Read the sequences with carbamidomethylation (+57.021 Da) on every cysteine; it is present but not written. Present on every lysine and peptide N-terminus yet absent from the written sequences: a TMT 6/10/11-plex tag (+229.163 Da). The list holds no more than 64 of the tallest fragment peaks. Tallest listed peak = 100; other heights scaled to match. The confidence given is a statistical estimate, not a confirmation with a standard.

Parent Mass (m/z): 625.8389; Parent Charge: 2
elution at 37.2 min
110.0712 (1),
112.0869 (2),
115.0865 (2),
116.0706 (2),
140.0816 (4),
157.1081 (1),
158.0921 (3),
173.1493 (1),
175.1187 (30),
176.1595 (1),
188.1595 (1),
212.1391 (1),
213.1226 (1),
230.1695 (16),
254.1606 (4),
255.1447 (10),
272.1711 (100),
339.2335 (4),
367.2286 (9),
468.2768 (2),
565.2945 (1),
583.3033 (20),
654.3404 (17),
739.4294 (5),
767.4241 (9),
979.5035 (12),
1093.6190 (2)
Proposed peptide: HTDAIPDPR
Estimated confidence: 0.99
Elemental formula: C51[13C]4H88N15[15N]O17
Error: +1.2 ppm
Backbone bonds with an ion: 7 of 8
Protein: Calcium-transporting ATPase sarcoplasmic/endoplasmic reticulum type (SERCA, P22700)
Neutral mass: 1249.663 Da
Order not fixed by the main ion series: P6-D7
Assignments: [(175.1187, "y1"), (272.1711, "y2"), (367.2286, "b1"), (468.2768, "b2"), (583.3033, "b3"), (654.3404, "b4"), (767.4241, "b5"), (979.5035, "b7"), (157.1081, "y1-H2O"), (158.0921, "y1-NH3"), (254.1606, "y2-H2O"), (255.1447, "y2-NH3"), (565.2945, "b3-H2O"), (339.2335, "a1"), (739.4294, "a5"), (110.0712, "H immonium"), (112.0869, "R-NH3 immonium"), (230.1695, "cleaved tag")]

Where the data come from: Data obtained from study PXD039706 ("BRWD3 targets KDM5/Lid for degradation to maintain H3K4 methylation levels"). The analysed material came from Drosophila melanogaster. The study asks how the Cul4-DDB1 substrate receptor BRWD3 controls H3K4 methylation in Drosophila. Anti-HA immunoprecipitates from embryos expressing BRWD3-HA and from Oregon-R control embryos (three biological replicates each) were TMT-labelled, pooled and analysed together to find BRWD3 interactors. Recorded for this sample: material: embryos; time: 18-24 h after egg laying; extract: anti-HA immunoprecipitation; mixed conditions: BRWD3-HA IP and Oregon-R control IP, 3 replicates each. Digestion of the proteins employed trypsin. MS/MS on Orbitrap Fusion, fragmentation by HCD.